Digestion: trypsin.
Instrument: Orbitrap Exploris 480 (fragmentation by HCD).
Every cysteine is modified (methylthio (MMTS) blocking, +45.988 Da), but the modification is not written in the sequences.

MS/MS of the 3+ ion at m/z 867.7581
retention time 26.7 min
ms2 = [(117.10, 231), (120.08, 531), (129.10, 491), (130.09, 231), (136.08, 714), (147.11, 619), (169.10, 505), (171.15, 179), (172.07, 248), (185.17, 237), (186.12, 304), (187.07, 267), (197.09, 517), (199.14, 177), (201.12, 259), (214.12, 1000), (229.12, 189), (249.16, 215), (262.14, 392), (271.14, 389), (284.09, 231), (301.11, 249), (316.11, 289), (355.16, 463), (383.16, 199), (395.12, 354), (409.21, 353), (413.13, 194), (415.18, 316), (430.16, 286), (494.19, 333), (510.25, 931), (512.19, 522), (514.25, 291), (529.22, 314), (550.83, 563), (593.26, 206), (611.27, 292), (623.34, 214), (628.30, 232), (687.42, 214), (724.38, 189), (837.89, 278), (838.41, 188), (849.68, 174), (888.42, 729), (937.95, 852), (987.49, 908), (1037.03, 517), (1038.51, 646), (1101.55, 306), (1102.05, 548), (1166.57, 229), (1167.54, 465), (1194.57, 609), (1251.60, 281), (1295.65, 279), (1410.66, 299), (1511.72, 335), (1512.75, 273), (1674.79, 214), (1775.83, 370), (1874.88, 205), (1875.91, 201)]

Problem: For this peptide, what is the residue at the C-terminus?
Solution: The residue is lysine (K).

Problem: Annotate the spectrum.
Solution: 147.11 y1, 262.14 y2, 409.21 y3, 510.25 y4, 623.34 y5, 724.38 y6, 1775.83 y15, 888.42 y15 2+, 1874.88 y16, 937.95 y16 2+, 987.49 y17 2+, 1037.03 y18 2+, 1101.55 y19 2+, 1194.57 y21 2+, 1251.60 y22 2+, 214.12 b2, 271.14 b3, 529.22 b5, 628.30 b6, 129.10 y1-H2O, 130.09 y1-NH3, 197.09 b2-NH3, 383.16 b4-NH3, 512.19 b5-NH3, 611.27 b6-NH3, 186.12 a2, 171.15 int(VV-CO), 172.07 int(NG), 187.07 int(GE), 199.14 int(VV), 201.12 int(EV-CO), 229.12 int(EV), 301.11 int(NGE), 316.11 int(GEE), 415.18 int(GEEV), 430.16 int(NGEE), 120.08 imm F, 136.08 imm Y, 1102.05 y19 2+ isotope

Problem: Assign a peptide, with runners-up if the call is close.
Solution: VNGEEVVVN[+0.9840]YTDKDGEKTITFDK (90%)

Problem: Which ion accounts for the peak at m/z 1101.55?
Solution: mz=1101.55; ion=y19 2+; description=the last 19 residues (EVVVNYTDKDGEKTITFDK), charge 2+

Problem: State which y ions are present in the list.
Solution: y1, y2, y3, y4, y5, y6, y15, y16, y17, y18, y19, y21 and y22.

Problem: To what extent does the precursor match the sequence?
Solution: The mass error is +1.2 ppm, as the calculated m/z is 867.7571.